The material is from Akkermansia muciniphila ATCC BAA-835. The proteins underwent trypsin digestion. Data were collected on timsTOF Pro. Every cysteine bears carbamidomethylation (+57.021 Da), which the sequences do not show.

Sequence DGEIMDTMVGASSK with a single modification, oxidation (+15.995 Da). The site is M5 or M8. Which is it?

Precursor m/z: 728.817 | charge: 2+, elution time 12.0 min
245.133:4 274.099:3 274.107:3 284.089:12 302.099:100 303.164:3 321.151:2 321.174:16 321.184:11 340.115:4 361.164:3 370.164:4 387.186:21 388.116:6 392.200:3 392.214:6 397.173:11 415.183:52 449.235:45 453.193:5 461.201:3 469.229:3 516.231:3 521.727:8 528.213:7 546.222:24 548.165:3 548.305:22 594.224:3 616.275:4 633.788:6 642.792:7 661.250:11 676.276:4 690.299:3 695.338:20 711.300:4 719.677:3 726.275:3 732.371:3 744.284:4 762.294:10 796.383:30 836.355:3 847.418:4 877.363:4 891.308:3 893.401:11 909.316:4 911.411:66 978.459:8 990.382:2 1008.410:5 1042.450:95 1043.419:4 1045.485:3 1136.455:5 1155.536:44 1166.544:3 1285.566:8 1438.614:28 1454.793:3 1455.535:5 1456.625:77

It is M8, and not M5, that fits b5 at 546.222, y8 at 796.383 and y9 at 911.411. The site is M8, and the peptide is written DGEIMDTM[+15.9949]VGASSK.

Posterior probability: 99%
Ion assignments: [(302.099, "b3"), (1042.450, "y10"), (1456.625, "prec"), (911.411, "y9"), (415.183, "b4"), (449.235, "y5"), (1155.536, "y11"), (796.383, "y8"), (546.222, "b5"), (548.305, "y6"), (387.186, "a4"), (695.338, "y7"), (321.174, "y3"), (284.089, "b3-H2O"), (397.173, "b4-H2O"), (661.250, "b6"), (893.401, "y9-H2O"), (762.294, "b7"), (978.459, "y10-CH4SO"), (521.727, "y10++"), (528.213, "b5-H2O"), (642.792, "y12++"), (392.214, "y4"), (633.788, "y12-H2O++"), (1008.410, "b9"), (1136.455, "b11"), (245.133, "internal IM"), (909.316, "b8"), (744.284, "b7-H2O"), (847.418, "y9-CH4SO"), (891.308, "b8-H2O"), (274.107, "a3"), (303.164, "y3-H2O"), (990.382, "b9-H2O")]